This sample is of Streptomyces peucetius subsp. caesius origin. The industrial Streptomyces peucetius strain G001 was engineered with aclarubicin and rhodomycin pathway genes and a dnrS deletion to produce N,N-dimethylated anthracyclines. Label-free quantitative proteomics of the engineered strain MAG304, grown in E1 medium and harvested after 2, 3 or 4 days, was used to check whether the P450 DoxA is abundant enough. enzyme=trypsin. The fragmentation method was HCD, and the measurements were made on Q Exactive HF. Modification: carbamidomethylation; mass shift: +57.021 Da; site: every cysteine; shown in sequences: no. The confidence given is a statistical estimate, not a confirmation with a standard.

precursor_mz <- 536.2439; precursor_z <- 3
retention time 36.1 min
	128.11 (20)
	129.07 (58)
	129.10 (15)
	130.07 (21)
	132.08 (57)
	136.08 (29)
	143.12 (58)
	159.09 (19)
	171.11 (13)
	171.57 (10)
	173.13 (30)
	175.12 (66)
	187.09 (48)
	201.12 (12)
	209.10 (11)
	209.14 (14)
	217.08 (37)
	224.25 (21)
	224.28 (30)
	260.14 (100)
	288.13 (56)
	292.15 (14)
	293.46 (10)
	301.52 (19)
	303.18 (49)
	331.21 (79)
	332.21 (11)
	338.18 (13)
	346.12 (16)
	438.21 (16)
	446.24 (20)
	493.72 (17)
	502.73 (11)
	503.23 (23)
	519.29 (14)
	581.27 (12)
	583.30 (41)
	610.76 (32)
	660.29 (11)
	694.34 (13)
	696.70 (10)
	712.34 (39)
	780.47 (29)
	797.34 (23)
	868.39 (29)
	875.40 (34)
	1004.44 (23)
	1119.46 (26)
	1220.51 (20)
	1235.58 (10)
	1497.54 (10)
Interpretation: TWVTDEYEHDGVR
Probability: 99%
Mods: none
Mass error: +2.4 ppm
Cleavages seen: 10 of 12
Precursor neutral mass: 1605.710 Da
Order not fixed by the main ion series: T1-W2, G11-V12
Fragment annotation: 136.08 [imm. Y] | 159.09 [imm. W] | 173.13 [internal-VT-CO] | 175.12 [y1+] | 201.12 [internal-VT] | 217.08 [internal-TD] | 260.14 [a2+] | 288.13 [b2+] | 292.15 [y5++] | 331.21 [y3+] | 346.12 [internal-TDE] | 438.21 [y7++] | 446.24 [y4+] | 493.72 [y8-H2O++] | 502.73 [y8++] | 583.30 [y5+] | 610.76 [y10++] | 660.29 [y11++] | 694.34 [y6-H2O+] | 712.34 [y6+] | 875.40 [y7+] | 1004.44 [y8+] | 1119.46 [y9+] | 1220.51 [y10+]